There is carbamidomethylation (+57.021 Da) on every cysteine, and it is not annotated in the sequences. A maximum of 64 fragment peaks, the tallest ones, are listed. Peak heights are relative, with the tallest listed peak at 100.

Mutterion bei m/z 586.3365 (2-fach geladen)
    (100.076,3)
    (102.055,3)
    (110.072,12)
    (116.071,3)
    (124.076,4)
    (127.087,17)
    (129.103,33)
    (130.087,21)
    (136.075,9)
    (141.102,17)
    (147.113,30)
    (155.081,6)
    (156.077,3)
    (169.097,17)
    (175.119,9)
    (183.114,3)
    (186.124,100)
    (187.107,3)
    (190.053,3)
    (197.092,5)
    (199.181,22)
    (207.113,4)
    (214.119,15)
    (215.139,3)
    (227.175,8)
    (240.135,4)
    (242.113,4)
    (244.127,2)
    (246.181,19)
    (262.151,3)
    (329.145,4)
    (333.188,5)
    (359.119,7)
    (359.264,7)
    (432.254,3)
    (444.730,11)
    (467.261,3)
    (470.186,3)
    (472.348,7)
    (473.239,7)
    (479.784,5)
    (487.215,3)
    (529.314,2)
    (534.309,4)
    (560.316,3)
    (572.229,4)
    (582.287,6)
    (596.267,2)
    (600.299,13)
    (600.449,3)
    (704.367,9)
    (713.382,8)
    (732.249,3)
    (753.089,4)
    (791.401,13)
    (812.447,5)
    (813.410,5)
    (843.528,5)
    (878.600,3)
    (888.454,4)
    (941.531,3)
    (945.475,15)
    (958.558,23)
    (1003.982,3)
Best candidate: NVDNEKLIVK
How sure: almost certain
Calculated mass: 1170.6608 Da
Error: -2.0 ppm
Neutral mass: 1170.658 Da
Residues the ladder does not order: N4-E5
Annotated peaks:
* 102.055 = imm(E)
* 129.103 = y1-H2O
* 130.087 = y1-NH3
* 147.113 = y1
* 186.124 = a2
* 197.092 = b2-NH3
* 214.119 = b2
* 246.181 = y2
* 329.145 = b3
* 359.119 = int. DNE
* 359.264 = y3
* 472.348 = y4
* 479.784 = y8++
* 487.215 = int. DNEK
* 529.314 = y9++
* 572.229 = b5
* 600.449 = y5
* 813.410 = b7
* 843.528 = y7
* 941.531 = y8-NH3
* 958.558 = y8
Probably co-isolated: ILGPSGSQVASR, 2+, precursor 586.33. Ions: y1 175.119, b2 227.175, y2 262.151, y3 333.188, y4 432.254, y5 560.316, y7 704.367, y8 791.401, y9 888.454, y10 945.475

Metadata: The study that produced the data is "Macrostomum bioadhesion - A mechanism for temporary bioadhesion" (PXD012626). The sample comes from Macrostomum lignano. Footprint, tail tissue or PNA pull-down proteins reduced (DTT), alkylated (iodoacetamide), digested with trypsin, chymotrypsin, V8, LysC or LysN, ZipTip C18 cleanup; nano-HPLC C18 column coupled to Q Exactive. Experimental condition: strain: DV1. The sample was digested using trypsin. MS/MS on Q Exactive, fragmentation by HCD.